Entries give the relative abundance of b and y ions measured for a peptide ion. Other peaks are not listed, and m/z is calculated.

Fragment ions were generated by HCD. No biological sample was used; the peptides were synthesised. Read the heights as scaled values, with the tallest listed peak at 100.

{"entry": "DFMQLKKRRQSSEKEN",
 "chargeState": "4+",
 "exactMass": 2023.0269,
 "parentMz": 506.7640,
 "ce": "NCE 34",
 "mz": [133.061, 262.103, 263.103, 463.923, 501.618, 544.304, 545.619, 587.984, 588.318, 631.334, 637.007, 695.381, 751.924, 815.953],
 "RelativeIntensity": [20, 1, 14, 3, 10, 39, 2, 100, 95, 6, 6, 3, 5, 6],
 "ann": ["y1", "y2", "b2", "y11 3+", "y12 3+", "y13 3+", "b13 3+", "y14 3+", "b14 3+", "y10 2+", "y15 3+", "y11 2+", "y12 2+", "y13 2+"]}

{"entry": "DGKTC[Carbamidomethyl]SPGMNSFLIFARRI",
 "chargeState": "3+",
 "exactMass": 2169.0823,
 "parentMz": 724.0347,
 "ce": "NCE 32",
 "mz": [132.102, 173.056, 288.203, 301.151, 388.250, 402.198, 561.843, 562.229, 618.864, 649.261, 662.410, 684.384, 712.895, 761.422, 804.938, 884.953, 935.477],
 "RelativeIntensity": [3, 2, 3, 19, 1, 27, 2, 6, 2, 6, 2, 2, 9, 92, 55, 74, 100],
 "ann": ["y1", "b2", "y2", "b3", "y6 2+", "b4", "y9 2+", "b5", "y10 2+", "b6", "y5", "y11 2+", "y12 2+", "y13 2+", "y14 2+", "y15 2+", "y16 2+"]}

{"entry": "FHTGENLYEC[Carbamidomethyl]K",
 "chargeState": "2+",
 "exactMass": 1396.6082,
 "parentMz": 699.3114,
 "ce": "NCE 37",
 "mz": [147.113, 285.135, 307.143, 386.182, 436.186, 572.246, 599.249, 625.777, 686.289, 712.333, 799.373, 826.376, 962.437, 1012.440, 1113.488],
 "RelativeIntensity": [11, 100, 48, 8, 11, 2, 17, 2, 5, 4, 6, 4, 1, 5, 7],
 "ann": ["y1", "b2", "y2", "b3", "y3", "b5", "y4", "y10 2+", "b6", "y5", "b7", "y6", "b8", "y8", "y9"]}

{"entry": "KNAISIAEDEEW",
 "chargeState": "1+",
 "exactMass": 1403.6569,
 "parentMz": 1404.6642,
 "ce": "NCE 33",
 "mz": [205.097, 243.145, 314.182, 334.140, 427.266, 514.298, 627.382, 698.420, 707.252, 827.462, 942.489, 1071.532, 1200.574],
 "RelativeIntensity": [14, 53, 61, 11, 92, 92, 100, 55, 7, 37, 32, 17, 8],
 "ann": ["y1", "b2", "b3", "y2", "b4", "b5", "b6", "b7", "y5", "b8", "b9", "b10", "b11"]}

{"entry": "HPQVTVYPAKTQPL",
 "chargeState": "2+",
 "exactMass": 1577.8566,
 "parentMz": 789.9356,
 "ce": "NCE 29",
 "mz": [229.155, 235.119, 462.246, 586.356, 611.833, 662.362, 675.862, 721.406, 724.388, 754.446, 825.425, 917.509, 993.515, 1117.625, 1121.610, 1216.694, 1222.658, 1344.752, 1350.716],
 "RelativeIntensity": [100, 84, 9, 9, 12, 22, 44, 25, 6, 25, 47, 25, 28, 12, 12, 16, 9, 19, 22],
 "ann": ["y2", "b2", "b4", "y5", "b11 2+", "b6", "b12 2+", "y13 2+", "b13 2+", "y7", "b7", "y8", "b9", "y10", "b10", "y11", "b11", "y12", "b12"]}